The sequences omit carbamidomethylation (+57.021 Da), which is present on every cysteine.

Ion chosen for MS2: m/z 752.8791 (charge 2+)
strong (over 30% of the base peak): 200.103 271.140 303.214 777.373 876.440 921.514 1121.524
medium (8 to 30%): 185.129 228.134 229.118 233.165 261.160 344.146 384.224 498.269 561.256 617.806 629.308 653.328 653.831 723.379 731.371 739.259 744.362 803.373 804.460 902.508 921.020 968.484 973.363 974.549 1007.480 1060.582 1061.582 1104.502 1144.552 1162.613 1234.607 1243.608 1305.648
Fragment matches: 303.214 = y2, 777.373 = y6, 876.440 = y7, 1007.480 = y8, 1121.524 = y9, 1234.607 = y10, 617.806 = y10^2+, 1305.648 = y11, 653.328 = y11^2+, 200.103 = b2, 271.140 = b3, 384.224 = b4, 498.269 = b5, 629.308 = b6, 1104.502 = y9-NH3, 744.362 = parent-NH3^2+, 185.129 = int. AI, 228.134 = int. IN, 653.831 = y11^2+ 13C
Putative peptide: (carb)-GVAINMVTEEDKR (0.99)
Modifications: carbamylation on the N-terminus | Molecular formula: C61H105N19O23S | Calculated monoisotopic mass: 1503.7351 Da | Error: +5.6 ppm | Explained intensity: 63% | Source protein: Eukaryotic initiation factor 4A-I (EIF4A1, P60842) | Residues: 370-382 | Organism: Homo sapiens | Precursor neutral mass: 1503.744 Da | Residues whose order the peaks leave open: G1-V2, T8-D11, K12-R13

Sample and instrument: Organism(s): Homo sapiens. The sample: material: cell lysate tryptic digest; method: 1D RP UHPLC-MS/MS, 45 min gradient. For digestion, trypsin was used. The fragments were produced by HCD.